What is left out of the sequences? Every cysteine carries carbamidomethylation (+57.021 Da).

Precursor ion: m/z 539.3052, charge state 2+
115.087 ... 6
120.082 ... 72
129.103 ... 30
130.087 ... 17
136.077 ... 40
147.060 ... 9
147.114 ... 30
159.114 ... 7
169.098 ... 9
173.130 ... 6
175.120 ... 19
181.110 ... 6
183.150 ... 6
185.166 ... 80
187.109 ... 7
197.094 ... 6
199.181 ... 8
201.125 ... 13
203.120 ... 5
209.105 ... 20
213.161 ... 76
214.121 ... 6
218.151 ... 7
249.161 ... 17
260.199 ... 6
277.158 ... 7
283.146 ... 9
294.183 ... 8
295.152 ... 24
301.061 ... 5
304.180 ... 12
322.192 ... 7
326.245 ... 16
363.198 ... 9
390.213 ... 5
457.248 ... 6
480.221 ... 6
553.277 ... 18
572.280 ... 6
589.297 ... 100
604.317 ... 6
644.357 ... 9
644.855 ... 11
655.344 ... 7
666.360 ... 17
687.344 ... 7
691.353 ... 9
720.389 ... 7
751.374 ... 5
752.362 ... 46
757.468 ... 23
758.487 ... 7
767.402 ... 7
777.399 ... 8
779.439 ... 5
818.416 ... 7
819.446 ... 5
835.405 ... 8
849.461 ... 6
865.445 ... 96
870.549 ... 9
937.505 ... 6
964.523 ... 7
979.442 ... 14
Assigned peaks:
* 175.12 = y1 +R
* 363.20 = y3 +TS
* 589.30 = y5 +PE
* 295.15 = y5(2+)
* 752.36 = y6 +Y
* 865.45 = y7 +L
* 964.52 = y8 +V
* 213.16 = b2 +LV
* 326.25 = b3 +L
* 185.17 = a2
* 249.16 = int LY-CO
* 277.16 = int LY
* 136.08 = immonium Y
Suggested sequence: LVLYPETSR
Confidence: confident, 99%
Calculated mass: 1076.5866 Da
Matched intensity: 50%
Bond coverage: 6 of 8
Organism: Homo sapiens
Observed mass: 1076.596 Da
Order not fixed by the main ion series: P5-E6, T7-S8

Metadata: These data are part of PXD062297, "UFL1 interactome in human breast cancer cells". The sample is from Homo sapiens. Experimental condition: strain: MDA-MB-231; material: cells; genotype: stable expression of Flag-UFL1; treatment: MG132; anti-Flag pull-down of Flag-UFL1; time: 6 h MG132; extract: anti-Flag immunoprecipitate, in-gel tryptic digest. The protease here was trypsin. Spectra were recorded on Q Exactive using HCD fragmentation.